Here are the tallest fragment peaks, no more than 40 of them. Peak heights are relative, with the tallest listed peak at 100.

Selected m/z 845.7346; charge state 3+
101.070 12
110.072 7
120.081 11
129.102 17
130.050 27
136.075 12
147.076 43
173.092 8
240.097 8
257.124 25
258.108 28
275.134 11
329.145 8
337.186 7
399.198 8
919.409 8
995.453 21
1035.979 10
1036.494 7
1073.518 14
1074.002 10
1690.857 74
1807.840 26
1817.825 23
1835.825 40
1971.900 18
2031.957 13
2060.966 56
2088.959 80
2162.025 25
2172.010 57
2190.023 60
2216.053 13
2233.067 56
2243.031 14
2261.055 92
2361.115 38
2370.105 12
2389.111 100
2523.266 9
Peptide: ETC(cam)IMAPRERINC(cam)GFPGVTAQQ (high, 90%)
Modifications: carbamidomethylation on C3 and carbamidomethylation on C13
Molecular formula: C105H171N33O34S3
Mass error: -0.3 ppm
Intensity explained: 81%
Organism: Mus musculus
Order not fixed by the main ion series: E1-I4, M5-F15, P16-G17
Labelled peaks:
101.070 Q immonium
120.081 F immonium
130.050 y1-NH3+
147.076 y1+
173.092 int. TA
257.124 y2-H2O+
258.108 y2-NH3+
275.134 y2+
329.145 y3-NH3+
995.453 b17++
1035.979 b18-H2O++
1807.840 a15+
1817.825 b15-H2O+
1835.825 b15+
1971.900 b17-H2O+
2031.957 y18+
2060.966 a18+
2088.959 b18+
2162.025 a19+
2172.010 b19-H2O+
2190.023 b19+
2233.067 a20+
2243.031 b20-H2O+
2261.055 b20+
2361.115 a21+
2389.111 b21+

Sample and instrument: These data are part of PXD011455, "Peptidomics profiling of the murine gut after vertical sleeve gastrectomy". Sample: Mus musculus. Recorded for this sample: extract: 80% acetonitrile supernatant, HLB solid phase extraction, reduced and alkylated peptides. No protease was added before measurement. MS instrument: Q Exactive.